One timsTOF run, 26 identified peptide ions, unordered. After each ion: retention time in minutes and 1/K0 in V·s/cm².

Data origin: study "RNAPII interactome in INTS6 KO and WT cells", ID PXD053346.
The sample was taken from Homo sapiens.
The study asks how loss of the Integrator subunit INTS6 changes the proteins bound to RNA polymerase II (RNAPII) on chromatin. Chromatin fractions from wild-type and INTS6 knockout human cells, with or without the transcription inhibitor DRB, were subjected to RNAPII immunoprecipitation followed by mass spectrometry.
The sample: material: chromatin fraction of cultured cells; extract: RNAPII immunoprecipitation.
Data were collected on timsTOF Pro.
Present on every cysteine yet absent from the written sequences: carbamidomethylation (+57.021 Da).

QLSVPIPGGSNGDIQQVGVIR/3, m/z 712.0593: 32.4 min, 1/K0 0.918
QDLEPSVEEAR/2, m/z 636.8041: 15.3 min, 1/K0 0.928
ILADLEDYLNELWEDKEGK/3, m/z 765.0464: 42.7 min, 1/K0 0.973
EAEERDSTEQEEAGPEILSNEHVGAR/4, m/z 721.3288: 18.3 min, 1/K0 0.909
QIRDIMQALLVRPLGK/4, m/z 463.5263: 36.5 min, 1/K0 0.795
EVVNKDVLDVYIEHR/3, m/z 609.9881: 25.7 min, 1/K0 0.858
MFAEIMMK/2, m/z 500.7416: 28.4 min, 1/K0 0.820
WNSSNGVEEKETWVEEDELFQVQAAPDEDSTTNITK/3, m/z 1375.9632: 33.0 min, 1/K0 1.167
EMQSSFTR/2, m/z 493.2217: 11.8 min, 1/K0 0.800
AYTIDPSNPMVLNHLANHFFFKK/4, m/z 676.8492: 34.5 min, 1/K0 0.894
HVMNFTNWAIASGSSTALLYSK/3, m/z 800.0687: 35.8 min, 1/K0 1.056
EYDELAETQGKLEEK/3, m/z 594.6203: 18.3 min, 1/K0 0.872
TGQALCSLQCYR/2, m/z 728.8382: 20.1 min, 1/K0 0.975
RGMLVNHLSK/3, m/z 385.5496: 10.6 min, 1/K0 0.718
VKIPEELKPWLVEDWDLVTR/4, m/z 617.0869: 41.4 min, 1/K0 0.878
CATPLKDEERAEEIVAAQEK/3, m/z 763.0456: 21.8 min, 1/K0 0.981
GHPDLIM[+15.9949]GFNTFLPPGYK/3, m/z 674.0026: 35.1 min, 1/K0 0.819
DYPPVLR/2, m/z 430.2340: 20.7 min, 1/K0 0.775
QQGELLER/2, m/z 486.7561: 13.0 min, 1/K0 0.819
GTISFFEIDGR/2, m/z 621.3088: 33.5 min, 1/K0 0.891
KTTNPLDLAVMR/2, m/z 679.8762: 25.8 min, 1/K0 0.983
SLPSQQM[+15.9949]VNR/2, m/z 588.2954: 9.9 min, 1/K0 0.841
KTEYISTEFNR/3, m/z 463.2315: 16.3 min, 1/K0 0.765
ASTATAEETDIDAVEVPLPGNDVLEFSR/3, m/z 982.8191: 39.9 min, 1/K0 1.031
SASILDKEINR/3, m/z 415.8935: 16.4 min, 1/K0 0.746
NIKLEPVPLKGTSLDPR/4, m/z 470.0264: 24.3 min, 1/K0 0.819